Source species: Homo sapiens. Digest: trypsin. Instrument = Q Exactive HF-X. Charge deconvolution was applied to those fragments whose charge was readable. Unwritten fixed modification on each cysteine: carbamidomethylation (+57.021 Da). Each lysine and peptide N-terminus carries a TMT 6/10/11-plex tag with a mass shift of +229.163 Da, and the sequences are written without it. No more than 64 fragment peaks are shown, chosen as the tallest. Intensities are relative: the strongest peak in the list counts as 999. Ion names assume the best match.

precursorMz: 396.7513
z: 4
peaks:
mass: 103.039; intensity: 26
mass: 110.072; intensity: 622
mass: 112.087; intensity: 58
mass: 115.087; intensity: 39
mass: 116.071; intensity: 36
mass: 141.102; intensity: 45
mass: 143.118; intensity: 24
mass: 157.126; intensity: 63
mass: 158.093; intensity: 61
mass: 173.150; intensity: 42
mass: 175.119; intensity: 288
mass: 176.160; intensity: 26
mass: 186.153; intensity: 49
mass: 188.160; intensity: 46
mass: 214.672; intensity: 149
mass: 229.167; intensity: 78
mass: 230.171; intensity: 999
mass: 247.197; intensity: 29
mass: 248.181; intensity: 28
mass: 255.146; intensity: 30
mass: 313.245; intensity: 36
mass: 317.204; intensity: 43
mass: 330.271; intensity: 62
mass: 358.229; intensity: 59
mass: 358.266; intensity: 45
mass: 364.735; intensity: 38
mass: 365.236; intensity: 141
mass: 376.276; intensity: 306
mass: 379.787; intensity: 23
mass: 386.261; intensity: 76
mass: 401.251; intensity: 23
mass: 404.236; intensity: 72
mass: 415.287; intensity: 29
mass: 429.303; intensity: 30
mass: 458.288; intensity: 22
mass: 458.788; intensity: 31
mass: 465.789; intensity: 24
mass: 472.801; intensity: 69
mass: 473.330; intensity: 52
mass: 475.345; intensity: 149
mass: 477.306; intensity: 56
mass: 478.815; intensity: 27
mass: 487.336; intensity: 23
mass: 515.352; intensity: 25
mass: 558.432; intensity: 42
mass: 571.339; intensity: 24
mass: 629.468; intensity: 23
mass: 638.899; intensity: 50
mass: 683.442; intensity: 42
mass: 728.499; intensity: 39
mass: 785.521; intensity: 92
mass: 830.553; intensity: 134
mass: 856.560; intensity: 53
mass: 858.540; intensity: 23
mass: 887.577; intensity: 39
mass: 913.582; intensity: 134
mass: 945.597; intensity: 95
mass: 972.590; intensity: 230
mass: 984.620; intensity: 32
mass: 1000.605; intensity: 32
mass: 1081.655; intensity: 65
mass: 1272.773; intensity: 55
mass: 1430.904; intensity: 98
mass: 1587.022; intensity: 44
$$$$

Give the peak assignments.
y1 +K 376.276
y2 +V 475.345
b1 +S 317.204
b2 +S 404.236
b4 +PK 858.540
b5(2+) +G 458.288
b6 +G 972.590
y1-H2O 358.266
a4 830.553
imm H 110.072
cleaved tag 230.171

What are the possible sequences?
SSPKGGHVK, probability 99%

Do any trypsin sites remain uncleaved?
Yes, 1: after K4.

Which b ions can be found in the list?
b1, b2, b4, b5 and b6.